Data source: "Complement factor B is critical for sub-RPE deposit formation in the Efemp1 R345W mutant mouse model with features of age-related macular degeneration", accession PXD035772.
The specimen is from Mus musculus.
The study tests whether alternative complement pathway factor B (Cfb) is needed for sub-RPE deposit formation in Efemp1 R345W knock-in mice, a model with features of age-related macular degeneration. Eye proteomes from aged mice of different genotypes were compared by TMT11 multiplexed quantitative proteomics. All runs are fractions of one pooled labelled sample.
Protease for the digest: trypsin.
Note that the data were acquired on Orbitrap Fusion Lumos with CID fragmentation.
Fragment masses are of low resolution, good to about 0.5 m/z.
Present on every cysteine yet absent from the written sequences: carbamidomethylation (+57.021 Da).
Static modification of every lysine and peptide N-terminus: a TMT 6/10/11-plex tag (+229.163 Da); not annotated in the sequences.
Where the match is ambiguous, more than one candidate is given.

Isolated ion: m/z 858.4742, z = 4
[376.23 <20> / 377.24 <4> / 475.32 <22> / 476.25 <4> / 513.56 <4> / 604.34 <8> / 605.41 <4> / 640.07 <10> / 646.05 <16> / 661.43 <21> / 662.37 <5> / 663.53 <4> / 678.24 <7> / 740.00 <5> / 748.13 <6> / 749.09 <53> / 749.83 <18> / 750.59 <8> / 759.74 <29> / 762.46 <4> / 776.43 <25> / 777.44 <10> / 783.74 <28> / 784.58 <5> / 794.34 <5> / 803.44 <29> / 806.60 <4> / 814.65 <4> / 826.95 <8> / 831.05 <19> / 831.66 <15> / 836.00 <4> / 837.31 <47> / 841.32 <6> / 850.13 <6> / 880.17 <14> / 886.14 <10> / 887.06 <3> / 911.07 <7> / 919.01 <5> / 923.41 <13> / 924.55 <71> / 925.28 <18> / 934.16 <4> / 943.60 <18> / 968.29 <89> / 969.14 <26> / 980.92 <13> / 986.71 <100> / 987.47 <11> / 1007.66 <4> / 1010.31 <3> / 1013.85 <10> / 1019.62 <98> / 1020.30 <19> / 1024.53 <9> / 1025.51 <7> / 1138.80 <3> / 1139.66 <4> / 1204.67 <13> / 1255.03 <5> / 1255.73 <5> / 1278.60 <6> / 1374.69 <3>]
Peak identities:
  376.23 y1
  377.24 y1+i
  475.32 y2
  476.25 y2+i
  604.34 y3
  605.41 y3+i
  646.05 b14^3
  661.43 y4
  662.37 y4+i
  748.13 b9^2
  749.09 y11^2
  759.74 b17^3
  776.43 y5
  777.44 y5+i
  783.74 b10^2
  803.44 b18^3
  886.14 b20^3
  911.07 b13^2
  923.41 y6
  924.55 y15-H2O^2 or b21^3
  968.29 b14^2
  1019.62 b24^3
  1024.53 y7
  1138.80 b17^2
  1139.66 b6
Rank 1: RKPADLQNLAPGTNPPFMTFDGEVK, probability 99%
PTMs: only the fixed ones; Chemical formula: C146[13C]12H251N36[15N]3O43S; Monoisotopic mass: 3429.8687 Da; Explained intensity: 55%; Bonds covered: 13 of 24; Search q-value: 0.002; Source protein: Chloride intracellular channel protein 6 (Clic6, Q8BHB9); Location: 405-429; Taxon: Mus musculus; Precursor neutral mass: 3429.868 Da